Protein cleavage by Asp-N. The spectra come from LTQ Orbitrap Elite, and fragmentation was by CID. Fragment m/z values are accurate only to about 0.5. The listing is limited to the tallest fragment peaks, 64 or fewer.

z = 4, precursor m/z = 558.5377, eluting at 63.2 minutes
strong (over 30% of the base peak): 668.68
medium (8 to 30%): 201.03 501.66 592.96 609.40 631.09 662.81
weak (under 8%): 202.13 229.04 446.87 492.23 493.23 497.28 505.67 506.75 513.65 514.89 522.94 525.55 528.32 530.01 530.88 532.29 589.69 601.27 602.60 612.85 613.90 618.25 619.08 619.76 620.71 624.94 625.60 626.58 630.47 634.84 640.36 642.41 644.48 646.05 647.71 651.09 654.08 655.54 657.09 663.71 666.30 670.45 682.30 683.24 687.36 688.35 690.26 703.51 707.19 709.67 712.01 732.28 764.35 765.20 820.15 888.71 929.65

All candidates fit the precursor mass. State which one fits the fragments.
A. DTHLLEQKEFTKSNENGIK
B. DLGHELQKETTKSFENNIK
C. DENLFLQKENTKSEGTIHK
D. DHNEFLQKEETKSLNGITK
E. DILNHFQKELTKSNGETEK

Final answer: E, DILNHFQKELTKSNGETEK.

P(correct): 99%
Fragment assignments:
| m/z | ion |
|---|---|
| 668.68 | y17^3 |
| 662.81 | y17-NH3^3 or y17-H2O^3 |
| 631.09 | y16^3 |
| 592.96 | y15^3 or b5 |
| 201.03 | a2 |
| 609.40 | y11-H2O^2 |
| 820.15 | y14^2 |
| 497.28 | y9^2 |
| 619.76 | b10^2 |
| 229.04 | b2 |
| 764.35 | y7 |
| 682.30 | y12^2 |
| 618.25 | y11^2 |
| 670.45 | b11^2 |